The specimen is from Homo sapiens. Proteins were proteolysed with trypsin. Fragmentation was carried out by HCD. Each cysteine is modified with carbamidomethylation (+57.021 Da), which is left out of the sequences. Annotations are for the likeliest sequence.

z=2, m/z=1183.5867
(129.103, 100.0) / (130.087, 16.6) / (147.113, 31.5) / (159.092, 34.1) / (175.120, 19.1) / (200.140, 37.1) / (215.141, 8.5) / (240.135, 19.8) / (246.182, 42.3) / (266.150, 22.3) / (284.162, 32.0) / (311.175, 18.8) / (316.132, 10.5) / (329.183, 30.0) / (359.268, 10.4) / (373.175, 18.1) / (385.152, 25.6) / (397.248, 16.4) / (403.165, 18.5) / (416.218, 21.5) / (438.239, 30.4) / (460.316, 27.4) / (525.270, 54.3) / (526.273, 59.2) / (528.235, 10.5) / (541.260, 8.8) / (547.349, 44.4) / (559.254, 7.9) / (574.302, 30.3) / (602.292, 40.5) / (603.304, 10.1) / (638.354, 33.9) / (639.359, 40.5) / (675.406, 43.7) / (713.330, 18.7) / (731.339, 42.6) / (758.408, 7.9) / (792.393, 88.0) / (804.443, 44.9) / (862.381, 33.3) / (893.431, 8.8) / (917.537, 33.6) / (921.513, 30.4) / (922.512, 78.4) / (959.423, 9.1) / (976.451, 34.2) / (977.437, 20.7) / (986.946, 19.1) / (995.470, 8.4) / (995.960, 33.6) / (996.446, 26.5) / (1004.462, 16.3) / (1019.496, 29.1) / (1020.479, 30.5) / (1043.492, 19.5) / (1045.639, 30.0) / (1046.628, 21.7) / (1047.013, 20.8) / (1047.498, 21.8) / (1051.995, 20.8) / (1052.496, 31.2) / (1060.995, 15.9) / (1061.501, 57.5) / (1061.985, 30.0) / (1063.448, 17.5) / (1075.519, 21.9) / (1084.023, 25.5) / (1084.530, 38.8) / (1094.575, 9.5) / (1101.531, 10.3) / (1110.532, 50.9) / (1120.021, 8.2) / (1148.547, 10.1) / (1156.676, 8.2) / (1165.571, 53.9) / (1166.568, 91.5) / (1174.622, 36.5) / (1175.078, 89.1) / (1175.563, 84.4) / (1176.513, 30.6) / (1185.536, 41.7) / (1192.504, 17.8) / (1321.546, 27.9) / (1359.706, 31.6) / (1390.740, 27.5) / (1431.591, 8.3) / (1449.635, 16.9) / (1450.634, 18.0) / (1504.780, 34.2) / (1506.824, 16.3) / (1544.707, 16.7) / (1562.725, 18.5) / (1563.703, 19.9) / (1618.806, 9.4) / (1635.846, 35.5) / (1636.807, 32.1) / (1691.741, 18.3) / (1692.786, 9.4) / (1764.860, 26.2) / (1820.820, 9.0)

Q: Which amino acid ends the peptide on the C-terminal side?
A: That is lysine (K).

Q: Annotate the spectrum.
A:
147.113,y1
246.182,y2
359.268,y3
460.316,y4
547.349,y5
675.406,y6
804.443,y7
917.537,y8
1045.639,y9
1390.740,y12
1504.780,y13
1635.846,y14
1764.860,y15
1019.496,y17 2+
1084.023,y18 2+
200.140,b2
329.183,b3
416.218,b4
602.292,b5
731.339,b6
862.381,b7
1063.448,b9
1192.504,b10
1321.546,b11
1449.635,b12
1562.725,b13
1691.741,b14
1004.462,b17 2+
1060.995,b18 2+
1110.532,b19 2+
129.103,y1-H2O
130.087,y1-NH3
1156.676,y10-H2O
1618.806,y14-NH3
1075.519,y18-NH3 2+
311.175,b3-H2O
713.330,b6-H2O
1544.707,b13-H2O
1051.995,b18-H2O 2+
1052.496,b18-NH3 2+
1101.531,b19-H2O 2+
574.302,a5
1175.078,prec-NH3 2+
215.141,internal-TI
316.132,internal-WE
385.152,internal-ESW-H2O
403.165,internal-ESW
159.092,Imm-W
1084.530,y18 2+ isotope
1450.634,b12 isotope

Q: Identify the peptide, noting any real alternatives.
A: AKESWEMNSEEKLEQSTIVK
Estimated confidence: secure, 99%